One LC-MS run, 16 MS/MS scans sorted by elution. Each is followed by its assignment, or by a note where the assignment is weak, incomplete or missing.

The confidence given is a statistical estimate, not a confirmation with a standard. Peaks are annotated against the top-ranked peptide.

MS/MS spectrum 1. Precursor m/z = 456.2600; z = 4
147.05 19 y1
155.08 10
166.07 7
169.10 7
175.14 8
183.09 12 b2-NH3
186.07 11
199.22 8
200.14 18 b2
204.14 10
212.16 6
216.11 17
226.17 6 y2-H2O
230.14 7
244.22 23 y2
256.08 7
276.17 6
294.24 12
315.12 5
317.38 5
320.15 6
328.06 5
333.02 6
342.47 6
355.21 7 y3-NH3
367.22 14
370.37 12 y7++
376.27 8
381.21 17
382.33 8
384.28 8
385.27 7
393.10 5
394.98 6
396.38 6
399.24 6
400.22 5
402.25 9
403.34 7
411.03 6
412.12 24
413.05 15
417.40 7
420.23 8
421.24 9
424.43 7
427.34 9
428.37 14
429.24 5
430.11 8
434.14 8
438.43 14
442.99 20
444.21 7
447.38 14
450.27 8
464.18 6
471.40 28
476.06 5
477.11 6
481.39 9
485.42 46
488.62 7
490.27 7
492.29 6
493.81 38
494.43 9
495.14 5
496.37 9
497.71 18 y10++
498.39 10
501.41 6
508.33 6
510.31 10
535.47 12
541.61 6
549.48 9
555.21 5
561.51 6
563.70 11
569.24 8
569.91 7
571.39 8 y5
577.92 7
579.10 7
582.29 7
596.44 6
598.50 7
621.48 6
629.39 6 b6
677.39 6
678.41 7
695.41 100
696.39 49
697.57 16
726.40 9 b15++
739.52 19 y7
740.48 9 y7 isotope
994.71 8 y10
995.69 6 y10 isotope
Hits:
1. AQTKAEAKPGTPAKAQPK [secure]
Monoisotopic mass: 1821.0108 Da | Precursor error: +0.0 ppm

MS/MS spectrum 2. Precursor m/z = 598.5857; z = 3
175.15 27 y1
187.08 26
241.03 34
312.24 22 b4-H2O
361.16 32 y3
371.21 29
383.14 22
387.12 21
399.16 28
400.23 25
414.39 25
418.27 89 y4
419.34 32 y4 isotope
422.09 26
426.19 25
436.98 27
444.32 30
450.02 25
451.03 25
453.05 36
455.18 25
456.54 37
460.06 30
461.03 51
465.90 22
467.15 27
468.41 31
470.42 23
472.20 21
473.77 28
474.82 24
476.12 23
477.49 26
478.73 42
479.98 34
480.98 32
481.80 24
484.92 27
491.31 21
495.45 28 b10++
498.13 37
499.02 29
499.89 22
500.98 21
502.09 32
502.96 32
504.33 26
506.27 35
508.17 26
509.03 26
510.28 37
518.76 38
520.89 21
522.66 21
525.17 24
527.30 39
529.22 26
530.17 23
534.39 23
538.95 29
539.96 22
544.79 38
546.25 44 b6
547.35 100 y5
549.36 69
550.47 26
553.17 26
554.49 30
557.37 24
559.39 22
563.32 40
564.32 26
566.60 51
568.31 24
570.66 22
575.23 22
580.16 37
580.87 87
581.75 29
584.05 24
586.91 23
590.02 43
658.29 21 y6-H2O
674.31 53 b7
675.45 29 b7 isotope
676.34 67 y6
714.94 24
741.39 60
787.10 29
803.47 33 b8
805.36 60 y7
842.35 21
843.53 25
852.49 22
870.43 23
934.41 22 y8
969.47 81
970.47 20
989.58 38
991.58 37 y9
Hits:
1. KGSGSEQEGEEEEGGER [secure]
Monoisotopic mass: 1792.7347 Da | Precursor error: +0.3 ppm

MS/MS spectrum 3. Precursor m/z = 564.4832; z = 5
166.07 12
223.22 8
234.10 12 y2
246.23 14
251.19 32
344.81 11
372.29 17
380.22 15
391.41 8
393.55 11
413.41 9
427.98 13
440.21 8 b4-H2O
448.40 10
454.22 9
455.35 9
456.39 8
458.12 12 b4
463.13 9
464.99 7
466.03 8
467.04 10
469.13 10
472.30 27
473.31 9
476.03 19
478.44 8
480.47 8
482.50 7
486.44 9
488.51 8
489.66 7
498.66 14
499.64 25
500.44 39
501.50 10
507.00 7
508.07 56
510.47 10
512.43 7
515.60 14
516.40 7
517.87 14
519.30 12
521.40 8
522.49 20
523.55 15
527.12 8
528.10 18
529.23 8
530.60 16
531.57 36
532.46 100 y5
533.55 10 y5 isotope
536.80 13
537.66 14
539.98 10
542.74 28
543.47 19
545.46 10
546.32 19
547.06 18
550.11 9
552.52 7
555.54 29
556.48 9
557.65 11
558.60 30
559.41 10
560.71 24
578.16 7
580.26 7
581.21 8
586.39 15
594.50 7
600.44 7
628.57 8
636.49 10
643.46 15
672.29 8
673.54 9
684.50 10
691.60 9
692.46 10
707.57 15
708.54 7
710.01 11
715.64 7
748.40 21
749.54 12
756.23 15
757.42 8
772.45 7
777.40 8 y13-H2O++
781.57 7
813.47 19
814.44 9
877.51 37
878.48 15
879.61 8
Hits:
1. [+42.0106]-NTLSEGNGTFAIHLLKM[+15.9949]LC[+57.0215]QSNPSK [uncertain]

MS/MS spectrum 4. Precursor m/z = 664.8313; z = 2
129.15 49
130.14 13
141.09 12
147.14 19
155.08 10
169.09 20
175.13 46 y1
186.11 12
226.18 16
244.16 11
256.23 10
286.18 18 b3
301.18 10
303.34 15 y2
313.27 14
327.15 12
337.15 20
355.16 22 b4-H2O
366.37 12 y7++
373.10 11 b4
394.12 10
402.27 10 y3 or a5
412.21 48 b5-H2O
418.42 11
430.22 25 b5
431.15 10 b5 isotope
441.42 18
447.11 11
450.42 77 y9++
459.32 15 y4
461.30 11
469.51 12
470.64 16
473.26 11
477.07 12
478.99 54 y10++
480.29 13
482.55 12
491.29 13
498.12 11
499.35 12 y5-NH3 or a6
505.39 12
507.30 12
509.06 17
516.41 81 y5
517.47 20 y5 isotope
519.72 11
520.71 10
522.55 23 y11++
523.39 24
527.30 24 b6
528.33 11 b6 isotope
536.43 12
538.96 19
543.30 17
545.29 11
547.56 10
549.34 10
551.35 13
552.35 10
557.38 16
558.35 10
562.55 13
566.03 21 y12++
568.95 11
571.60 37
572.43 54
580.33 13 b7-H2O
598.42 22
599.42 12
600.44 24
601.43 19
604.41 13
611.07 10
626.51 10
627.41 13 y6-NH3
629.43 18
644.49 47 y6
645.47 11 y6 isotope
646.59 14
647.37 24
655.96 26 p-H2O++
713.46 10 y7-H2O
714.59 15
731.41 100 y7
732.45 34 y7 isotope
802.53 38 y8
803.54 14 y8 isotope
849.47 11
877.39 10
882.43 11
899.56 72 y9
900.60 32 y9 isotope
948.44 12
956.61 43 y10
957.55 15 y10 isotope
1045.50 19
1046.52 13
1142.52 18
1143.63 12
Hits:
1. [-17.0265]-QSSSGPASQGGVKR [secure]
Monoisotopic mass: 1327.6480 Da | Precursor error: +0.0 ppm

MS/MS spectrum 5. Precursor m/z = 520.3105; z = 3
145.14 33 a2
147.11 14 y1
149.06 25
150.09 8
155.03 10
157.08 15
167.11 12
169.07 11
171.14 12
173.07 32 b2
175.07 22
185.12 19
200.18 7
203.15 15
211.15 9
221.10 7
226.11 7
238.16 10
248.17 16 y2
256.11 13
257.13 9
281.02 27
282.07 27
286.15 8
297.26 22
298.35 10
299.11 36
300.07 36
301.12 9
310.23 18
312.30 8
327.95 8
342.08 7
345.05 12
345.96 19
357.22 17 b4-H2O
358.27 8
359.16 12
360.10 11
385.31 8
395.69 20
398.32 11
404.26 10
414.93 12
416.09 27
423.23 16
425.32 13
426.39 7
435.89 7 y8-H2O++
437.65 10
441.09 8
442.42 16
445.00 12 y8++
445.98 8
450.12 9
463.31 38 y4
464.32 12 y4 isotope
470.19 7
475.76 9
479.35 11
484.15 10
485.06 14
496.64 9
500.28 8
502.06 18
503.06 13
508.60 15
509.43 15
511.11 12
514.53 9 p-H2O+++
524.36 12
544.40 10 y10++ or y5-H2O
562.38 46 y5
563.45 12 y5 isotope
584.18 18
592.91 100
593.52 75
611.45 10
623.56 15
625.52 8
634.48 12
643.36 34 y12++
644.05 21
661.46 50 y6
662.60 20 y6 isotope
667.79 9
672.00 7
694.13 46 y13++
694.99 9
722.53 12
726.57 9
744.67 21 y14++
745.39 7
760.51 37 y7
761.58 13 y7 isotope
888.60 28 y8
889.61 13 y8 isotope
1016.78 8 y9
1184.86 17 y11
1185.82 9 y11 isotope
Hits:
1. ATTTPAKKVVVSQTK [secure]
Monoisotopic mass: 1557.9090 Da | Precursor error: +0.4 ppm

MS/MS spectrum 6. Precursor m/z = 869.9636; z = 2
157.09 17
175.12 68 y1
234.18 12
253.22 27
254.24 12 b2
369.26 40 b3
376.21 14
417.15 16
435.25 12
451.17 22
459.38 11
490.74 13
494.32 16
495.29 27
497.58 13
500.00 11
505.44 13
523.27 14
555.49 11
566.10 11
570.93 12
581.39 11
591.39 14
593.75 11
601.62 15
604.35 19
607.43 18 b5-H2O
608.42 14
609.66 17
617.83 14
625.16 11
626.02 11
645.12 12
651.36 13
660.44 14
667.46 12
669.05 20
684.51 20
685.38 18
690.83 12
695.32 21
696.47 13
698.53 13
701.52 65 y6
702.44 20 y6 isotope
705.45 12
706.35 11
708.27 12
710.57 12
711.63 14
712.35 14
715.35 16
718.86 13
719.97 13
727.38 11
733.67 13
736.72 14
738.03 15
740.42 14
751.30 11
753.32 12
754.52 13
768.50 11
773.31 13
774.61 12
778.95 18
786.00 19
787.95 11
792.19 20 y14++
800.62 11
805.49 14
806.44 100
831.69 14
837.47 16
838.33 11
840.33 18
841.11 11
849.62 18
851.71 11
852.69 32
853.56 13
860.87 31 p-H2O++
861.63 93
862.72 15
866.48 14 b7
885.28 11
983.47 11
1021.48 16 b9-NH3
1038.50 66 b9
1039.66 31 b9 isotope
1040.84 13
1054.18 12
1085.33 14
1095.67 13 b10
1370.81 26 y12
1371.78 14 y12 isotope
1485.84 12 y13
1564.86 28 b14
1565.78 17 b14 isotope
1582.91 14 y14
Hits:
1. RPDQQLQGDGKLIDR [secure]
Monoisotopic mass: 1737.9122 Da | Precursor error: +0.3 ppm

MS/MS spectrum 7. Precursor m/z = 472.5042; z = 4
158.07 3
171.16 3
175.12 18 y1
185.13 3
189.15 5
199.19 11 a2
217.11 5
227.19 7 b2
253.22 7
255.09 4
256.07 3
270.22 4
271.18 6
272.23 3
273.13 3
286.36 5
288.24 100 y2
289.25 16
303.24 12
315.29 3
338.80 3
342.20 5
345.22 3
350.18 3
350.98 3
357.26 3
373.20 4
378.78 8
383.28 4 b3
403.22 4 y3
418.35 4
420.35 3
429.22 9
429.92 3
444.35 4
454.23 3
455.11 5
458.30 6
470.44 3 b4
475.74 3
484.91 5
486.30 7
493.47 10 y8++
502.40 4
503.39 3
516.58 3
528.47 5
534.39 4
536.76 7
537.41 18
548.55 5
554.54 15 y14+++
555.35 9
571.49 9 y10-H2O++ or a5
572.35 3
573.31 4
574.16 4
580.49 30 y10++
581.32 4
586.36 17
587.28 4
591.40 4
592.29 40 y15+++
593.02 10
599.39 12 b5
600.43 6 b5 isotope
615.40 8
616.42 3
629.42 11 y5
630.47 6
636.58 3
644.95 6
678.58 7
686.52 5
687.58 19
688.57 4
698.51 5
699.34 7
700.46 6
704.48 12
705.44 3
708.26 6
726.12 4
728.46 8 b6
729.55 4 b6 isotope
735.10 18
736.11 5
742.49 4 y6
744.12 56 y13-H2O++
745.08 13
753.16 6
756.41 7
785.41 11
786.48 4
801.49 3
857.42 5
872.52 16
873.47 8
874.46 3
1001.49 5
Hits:
1. LLRSEESSSRLPEDIR [secure]
Monoisotopic mass: 1885.9858 Da | Precursor error: +1.0 ppm

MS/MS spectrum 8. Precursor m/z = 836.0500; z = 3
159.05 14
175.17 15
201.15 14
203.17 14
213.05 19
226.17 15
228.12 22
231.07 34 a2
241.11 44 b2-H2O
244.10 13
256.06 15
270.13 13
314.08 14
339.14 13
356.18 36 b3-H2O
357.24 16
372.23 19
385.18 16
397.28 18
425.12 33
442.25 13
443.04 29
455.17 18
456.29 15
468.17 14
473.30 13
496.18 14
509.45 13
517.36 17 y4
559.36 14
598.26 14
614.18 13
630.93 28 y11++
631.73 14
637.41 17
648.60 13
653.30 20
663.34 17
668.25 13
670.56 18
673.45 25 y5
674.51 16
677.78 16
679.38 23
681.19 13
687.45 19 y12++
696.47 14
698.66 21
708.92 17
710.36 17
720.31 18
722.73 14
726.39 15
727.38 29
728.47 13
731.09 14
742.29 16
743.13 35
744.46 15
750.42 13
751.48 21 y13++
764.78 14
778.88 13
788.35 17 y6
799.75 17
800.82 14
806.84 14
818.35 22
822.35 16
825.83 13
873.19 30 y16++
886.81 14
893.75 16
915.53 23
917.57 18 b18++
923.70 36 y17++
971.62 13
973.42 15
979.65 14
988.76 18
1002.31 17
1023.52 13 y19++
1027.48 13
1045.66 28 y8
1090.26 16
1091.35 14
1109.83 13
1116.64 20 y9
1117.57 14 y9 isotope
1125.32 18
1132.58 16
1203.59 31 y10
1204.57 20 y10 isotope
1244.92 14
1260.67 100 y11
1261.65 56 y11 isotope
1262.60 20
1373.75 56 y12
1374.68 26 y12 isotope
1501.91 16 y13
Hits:
1. EEDSAETGSVQIGSAEQDRPLC[+57.0215]K [secure]
Monoisotopic mass: 2505.1289 Da | Precursor error: -0.3 ppm

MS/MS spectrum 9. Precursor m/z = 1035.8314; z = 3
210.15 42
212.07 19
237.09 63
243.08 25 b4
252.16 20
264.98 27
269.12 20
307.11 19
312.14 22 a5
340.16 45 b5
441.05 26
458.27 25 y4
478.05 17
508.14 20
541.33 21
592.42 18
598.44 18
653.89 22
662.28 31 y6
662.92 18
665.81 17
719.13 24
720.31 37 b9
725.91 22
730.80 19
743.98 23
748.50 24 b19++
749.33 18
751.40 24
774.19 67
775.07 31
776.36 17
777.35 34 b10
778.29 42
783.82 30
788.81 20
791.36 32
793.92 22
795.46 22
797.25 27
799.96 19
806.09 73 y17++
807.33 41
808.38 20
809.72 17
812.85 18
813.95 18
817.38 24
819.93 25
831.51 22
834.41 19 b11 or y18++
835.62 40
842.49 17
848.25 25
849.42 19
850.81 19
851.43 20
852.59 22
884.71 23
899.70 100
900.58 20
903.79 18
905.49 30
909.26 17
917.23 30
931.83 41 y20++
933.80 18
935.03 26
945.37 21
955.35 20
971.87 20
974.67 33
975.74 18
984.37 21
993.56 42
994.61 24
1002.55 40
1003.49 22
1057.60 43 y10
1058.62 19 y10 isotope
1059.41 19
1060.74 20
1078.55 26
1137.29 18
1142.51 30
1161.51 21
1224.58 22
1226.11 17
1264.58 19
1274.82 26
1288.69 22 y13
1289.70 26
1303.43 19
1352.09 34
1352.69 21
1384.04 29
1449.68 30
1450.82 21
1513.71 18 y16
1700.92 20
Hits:
1. GGAGPPGPEGGKGPAGPPGPPGASGSPGLQGM[+15.9949]PGER [probable]
Monoisotopic mass: 3104.4734 Da | Precursor error: -0.3 ppm

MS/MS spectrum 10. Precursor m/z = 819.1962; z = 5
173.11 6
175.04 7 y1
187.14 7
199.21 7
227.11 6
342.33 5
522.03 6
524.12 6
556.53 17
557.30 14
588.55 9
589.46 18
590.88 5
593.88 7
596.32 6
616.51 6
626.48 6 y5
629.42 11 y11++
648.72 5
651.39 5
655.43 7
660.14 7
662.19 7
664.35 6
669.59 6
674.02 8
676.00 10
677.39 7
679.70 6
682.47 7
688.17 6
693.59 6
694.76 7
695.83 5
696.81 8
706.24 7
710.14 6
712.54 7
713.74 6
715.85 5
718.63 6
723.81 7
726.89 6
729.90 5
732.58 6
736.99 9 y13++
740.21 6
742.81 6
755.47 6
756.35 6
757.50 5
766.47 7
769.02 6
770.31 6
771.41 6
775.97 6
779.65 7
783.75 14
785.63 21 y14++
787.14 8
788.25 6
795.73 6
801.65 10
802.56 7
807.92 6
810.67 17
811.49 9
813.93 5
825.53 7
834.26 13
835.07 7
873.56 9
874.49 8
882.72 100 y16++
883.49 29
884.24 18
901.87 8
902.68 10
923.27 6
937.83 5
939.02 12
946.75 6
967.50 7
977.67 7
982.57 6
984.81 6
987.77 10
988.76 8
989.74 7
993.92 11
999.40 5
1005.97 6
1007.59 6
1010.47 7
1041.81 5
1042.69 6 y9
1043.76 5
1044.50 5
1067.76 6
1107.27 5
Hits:
1. GAQGEGNSVSLDFQNSYM[+15.9949]SKPDPPPSQSKPATFRPPTR [probable]
Monoisotopic mass: 4090.9443 Da | Precursor error: +0.1 ppm

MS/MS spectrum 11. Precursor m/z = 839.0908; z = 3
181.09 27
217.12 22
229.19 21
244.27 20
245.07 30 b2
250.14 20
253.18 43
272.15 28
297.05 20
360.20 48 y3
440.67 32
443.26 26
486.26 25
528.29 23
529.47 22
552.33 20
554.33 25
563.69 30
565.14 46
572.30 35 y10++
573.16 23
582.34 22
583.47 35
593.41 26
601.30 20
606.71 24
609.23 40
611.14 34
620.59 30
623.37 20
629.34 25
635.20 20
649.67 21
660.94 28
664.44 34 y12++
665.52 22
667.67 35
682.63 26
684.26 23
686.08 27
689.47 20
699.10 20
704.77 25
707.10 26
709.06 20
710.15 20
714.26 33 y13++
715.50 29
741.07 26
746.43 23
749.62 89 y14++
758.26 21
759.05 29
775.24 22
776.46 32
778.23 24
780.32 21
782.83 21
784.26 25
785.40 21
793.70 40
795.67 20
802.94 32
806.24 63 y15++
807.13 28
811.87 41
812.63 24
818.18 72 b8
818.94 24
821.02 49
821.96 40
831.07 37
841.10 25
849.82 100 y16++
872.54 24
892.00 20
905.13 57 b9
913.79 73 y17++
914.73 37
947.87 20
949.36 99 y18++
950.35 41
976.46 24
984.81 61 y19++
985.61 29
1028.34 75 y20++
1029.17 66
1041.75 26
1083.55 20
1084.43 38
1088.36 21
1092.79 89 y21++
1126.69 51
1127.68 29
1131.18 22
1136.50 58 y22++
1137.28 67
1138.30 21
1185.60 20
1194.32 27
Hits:
1. M[+15.9949]PSESAAQSLAVALPSQTRVDANR [secure]
Monoisotopic mass: 2514.2496 Da | Precursor error: +0.4 ppm

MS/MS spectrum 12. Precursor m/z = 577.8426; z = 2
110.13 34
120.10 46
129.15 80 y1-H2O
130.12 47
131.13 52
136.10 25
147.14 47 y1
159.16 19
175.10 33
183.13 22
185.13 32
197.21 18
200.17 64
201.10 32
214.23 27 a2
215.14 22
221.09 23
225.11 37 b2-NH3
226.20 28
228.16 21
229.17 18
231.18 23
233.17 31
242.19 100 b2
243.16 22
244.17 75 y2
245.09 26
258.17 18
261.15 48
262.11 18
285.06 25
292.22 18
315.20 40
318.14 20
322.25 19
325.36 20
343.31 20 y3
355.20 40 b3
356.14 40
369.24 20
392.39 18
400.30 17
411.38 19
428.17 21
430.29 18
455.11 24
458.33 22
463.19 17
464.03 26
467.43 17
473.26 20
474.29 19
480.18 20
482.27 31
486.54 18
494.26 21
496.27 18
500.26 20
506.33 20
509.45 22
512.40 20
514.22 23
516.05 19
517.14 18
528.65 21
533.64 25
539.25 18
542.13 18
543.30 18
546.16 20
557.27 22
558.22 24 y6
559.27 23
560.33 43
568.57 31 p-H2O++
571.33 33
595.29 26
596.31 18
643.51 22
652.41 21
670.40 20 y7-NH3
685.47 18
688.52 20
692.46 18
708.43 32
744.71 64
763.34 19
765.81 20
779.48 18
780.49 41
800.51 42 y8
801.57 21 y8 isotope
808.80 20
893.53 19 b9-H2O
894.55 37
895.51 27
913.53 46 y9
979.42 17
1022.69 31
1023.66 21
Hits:
1. LQLLESGAVPK [secure]
Monoisotopic mass: 1153.6707 Da | Precursor error: -0.0 ppm

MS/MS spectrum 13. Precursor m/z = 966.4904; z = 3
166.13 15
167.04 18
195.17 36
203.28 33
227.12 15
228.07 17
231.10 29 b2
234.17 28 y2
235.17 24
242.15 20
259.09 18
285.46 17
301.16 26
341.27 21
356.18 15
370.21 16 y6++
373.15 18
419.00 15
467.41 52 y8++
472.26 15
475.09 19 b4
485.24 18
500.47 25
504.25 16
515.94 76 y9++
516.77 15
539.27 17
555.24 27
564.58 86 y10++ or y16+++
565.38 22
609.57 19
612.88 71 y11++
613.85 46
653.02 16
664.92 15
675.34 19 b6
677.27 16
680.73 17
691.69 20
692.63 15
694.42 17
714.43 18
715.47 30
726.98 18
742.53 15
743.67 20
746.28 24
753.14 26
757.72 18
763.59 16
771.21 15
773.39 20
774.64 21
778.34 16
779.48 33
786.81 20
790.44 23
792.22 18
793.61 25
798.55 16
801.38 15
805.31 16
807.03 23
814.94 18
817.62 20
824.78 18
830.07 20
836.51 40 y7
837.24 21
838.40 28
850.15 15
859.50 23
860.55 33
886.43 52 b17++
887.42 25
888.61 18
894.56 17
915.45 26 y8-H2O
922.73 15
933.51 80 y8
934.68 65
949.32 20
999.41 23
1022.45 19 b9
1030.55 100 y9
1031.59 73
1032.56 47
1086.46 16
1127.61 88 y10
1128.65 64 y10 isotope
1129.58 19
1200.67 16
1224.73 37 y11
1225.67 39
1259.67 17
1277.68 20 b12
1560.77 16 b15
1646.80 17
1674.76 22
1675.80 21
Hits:
1. TEEDLSLPHPSAPEGLPPPPPKETFSK [secure]
Monoisotopic mass: 2896.4495 Da | Precursor error: -0.0 ppm

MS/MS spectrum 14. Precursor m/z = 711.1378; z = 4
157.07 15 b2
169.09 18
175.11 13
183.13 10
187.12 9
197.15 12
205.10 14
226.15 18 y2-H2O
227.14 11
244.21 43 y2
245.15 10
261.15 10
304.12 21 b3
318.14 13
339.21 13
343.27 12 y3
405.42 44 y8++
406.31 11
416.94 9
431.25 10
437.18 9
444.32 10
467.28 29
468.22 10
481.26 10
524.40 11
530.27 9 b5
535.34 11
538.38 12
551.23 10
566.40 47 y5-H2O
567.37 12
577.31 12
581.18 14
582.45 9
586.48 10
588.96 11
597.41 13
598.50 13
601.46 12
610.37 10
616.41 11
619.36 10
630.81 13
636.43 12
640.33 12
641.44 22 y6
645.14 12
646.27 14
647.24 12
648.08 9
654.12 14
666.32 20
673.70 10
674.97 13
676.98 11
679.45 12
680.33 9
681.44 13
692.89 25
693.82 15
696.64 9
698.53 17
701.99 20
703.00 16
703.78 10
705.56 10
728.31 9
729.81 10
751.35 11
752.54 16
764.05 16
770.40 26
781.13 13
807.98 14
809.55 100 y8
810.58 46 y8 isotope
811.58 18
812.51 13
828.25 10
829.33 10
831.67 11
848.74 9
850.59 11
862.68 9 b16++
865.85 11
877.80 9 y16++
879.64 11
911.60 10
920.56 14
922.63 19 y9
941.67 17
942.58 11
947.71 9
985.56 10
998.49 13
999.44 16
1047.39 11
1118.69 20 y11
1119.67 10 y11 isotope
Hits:
1. VGM[+15.9949]LLDEASGVNKHQQPVLPAGLQVPK [secure]
Monoisotopic mass: 2840.5218 Da | Precursor error: +0.1 ppm

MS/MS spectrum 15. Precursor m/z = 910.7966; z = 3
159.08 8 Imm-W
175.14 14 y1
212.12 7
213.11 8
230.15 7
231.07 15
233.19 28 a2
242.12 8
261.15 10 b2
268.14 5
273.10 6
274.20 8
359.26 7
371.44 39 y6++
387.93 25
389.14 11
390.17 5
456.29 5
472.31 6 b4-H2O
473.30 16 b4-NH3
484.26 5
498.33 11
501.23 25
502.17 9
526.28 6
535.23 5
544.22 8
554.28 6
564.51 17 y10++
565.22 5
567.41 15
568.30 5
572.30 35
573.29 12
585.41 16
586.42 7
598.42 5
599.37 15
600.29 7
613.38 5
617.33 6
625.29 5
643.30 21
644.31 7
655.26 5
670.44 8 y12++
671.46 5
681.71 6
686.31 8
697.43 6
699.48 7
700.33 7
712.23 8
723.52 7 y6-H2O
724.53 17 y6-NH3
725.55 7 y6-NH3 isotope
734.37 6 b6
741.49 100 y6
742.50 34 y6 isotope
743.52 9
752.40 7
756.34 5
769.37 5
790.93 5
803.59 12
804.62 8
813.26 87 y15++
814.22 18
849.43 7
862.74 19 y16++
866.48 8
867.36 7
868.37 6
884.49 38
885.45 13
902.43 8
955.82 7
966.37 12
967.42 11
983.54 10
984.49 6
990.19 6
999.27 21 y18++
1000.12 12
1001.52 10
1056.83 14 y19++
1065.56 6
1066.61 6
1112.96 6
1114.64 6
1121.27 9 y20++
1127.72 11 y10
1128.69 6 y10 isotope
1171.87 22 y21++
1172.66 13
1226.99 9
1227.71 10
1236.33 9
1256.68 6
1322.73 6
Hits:
1. FLQTEDSWVPTSPDTGLDPLTVRR [secure]
Monoisotopic mass: 2729.3661 Da | Precursor error: +0.7 ppm

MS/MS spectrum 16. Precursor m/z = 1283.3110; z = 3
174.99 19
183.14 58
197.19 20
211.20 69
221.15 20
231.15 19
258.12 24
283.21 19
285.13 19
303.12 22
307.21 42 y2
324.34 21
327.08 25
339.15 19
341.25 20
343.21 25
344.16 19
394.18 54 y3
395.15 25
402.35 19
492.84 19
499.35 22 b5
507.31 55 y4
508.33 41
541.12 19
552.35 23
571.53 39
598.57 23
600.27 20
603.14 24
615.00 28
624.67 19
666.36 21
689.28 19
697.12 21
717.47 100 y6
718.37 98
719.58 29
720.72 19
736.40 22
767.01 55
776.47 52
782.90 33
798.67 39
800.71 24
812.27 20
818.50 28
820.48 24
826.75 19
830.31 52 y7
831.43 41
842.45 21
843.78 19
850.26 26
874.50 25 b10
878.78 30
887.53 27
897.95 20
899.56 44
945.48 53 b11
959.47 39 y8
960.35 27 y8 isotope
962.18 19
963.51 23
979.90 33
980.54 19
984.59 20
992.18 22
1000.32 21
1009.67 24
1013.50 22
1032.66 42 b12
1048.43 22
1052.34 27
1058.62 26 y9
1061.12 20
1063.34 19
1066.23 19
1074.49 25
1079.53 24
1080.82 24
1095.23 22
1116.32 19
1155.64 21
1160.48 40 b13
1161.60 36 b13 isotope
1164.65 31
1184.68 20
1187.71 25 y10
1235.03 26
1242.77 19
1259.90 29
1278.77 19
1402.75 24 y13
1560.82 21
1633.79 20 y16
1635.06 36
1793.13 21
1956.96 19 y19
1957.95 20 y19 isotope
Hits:
1. KGALEGSSGSASQSSSEIEVPLLGSSGSAEVELPLLSC[+57.0215]K [probable]
Monoisotopic mass: 3846.9045 Da | Precursor error: +1.7 ppm

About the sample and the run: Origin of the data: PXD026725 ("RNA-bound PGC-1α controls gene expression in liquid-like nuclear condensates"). The sample derives from Mus musculus. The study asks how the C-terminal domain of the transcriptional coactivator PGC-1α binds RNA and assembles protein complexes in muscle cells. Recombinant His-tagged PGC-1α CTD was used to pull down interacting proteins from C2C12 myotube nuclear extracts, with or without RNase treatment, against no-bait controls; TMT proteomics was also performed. The peptides come from proteins digested with trypsin. Fragments were measured at unit resolution, so match them within 0.5 m/z.